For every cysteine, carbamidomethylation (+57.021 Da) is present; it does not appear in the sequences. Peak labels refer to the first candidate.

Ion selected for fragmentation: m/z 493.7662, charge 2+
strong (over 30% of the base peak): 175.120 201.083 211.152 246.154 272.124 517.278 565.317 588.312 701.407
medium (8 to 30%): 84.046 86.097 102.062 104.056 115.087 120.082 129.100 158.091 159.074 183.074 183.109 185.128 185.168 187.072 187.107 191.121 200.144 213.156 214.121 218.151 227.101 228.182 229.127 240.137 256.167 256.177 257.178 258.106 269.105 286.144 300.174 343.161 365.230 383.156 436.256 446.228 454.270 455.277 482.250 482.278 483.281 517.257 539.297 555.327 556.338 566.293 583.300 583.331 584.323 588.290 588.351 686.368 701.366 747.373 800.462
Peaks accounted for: y1 +R = 175.120 | y2 +A = 246.154 | y4 +AE = 446.228 | y5 +A = 517.278 | y6 +A = 588.312 | y7 +L = 701.407 | y8 +V = 800.462 | b2 +AD = 187.072 | b3 +V = 286.144 | y1-NH3 = 158.091 | y2-NH3 = 229.127 | a2 = 159.074 | AAA internal = 214.121 | LAA internal = 256.167 | AAE internal = 272.124 | AAAE internal = 343.161 | E-H2O immonium = 84.046 | L/I immonium = 86.097
Putative IDs:
1. ADVLAAAEAR (0.99)
Modifications: none | Formula: C41H71N13O15 | Calculated mass: 985.5193 Da | Error: -1.4 ppm | Bond coverage: 7 of 9

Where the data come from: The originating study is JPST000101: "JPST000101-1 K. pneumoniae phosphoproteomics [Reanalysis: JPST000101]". The sample was taken from Klebsiella pneumoniae. Conditions of this sample: extract: phosphopeptide enrichment. Proteins were digested with trypsin. The measurements were made on TripleTOF 5600.